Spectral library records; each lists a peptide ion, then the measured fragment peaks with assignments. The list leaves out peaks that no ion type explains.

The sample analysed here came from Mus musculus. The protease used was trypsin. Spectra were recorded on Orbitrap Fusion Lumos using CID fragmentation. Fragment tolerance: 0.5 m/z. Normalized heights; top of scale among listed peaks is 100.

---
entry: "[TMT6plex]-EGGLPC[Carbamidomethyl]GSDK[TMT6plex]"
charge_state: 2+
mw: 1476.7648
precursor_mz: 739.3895
mz_values: [359.2, 376.3, 473.3, 491.3, 558.4, 586.4, 635.4, 730.7, 843.5, 892.5, 893.5, 987.6, 1005.6, 1102.6, 1103.6, 1119.6, 1120.6]
intensity_values: [12, 85, 25, 11, 34, 57, 8, 32, 5, 84, 10, 11, 6, 100, 15, 19, 12]
ion: ["b1", "y1", "b3", "y2", "a4", "b4", "y4", "parent-H2O²⁺", "b6", "y6", "y6 M+1", "b8 or y7-H2O", "y7", "b9", "b9 M+1", "y9", "y9 M+1"]
Match confidence: almost certain, 99%

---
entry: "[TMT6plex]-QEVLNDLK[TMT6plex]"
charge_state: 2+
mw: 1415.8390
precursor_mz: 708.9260
mz_values: [376.3, 487.3, 489.4, 530.4, 586.4, 813.5, 831.5, 928.6, 930.6, 1041.6, 1059.7]
intensity_values: [29, 40, 100, 14, 25, 12, 33, 98, 15, 22, 37]
ion: ["y1", "b2", "y2", "y7²⁺", "b3", "b5", "y5", "b6", "y6", "b7", "y7"]
Match confidence: almost certain, 99%

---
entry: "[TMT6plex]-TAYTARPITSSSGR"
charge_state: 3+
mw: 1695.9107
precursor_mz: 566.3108
mz_values: [447.4, 493.3, 516.5, 560.4, 594.3, 646.5, 648.5, 666.4, 684.0, 690.0, 719.4, 733.6, 737.5, 762.1, 804.4, 805.4, 876.5, 877.5]
intensity_values: [100, 11, 10, 37, 27, 12, 19, 23, 24, 25, 15, 34, 16, 62, 100, 26, 16, 9]
ion: ["b6²⁺", "y5", "y10²⁺", "parent-H2O³⁺", "y6", "b10²⁺", "y12²⁺", "b4", "y13²⁺", "b11²⁺", "b5-H2O", "b12²⁺", "b5", "b13²⁺", "y8", "y8 M+1", "b6-NH3", "b6-NH3 M+1"]
Match confidence: almost certain, 99%

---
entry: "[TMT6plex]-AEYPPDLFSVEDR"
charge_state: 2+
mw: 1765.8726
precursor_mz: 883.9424
mz_values: [301.3, 402.3, 430.3, 565.3, 593.3, 865.5, 866.5, 875.0, 902.5, 980.5, 1015.7, 1077.6, 1162.7, 1163.6, 1174.6, 1175.6, 1337.7, 1338.6, 1466.7, 1477.8, 1592.8, 1593.8]
intensity_values: [9, 9, 45, 19, 50, 74, 14, 14, 48, 10, 9, 12, 8, 7, 100, 19, 34, 12, 13, 16, 27, 8]
ion: ["b1", "a2", "b2", "a3", "b3", "y7", "y7 M+1", "parent-H2O²⁺", "b6", "y8", "b7", "y9", "b8", "b8 M+1", "y10", "y10 M+1", "y11", "y11 M+1", "y12", "b11", "b12", "b12 M+1"]
Match confidence: almost certain, 99%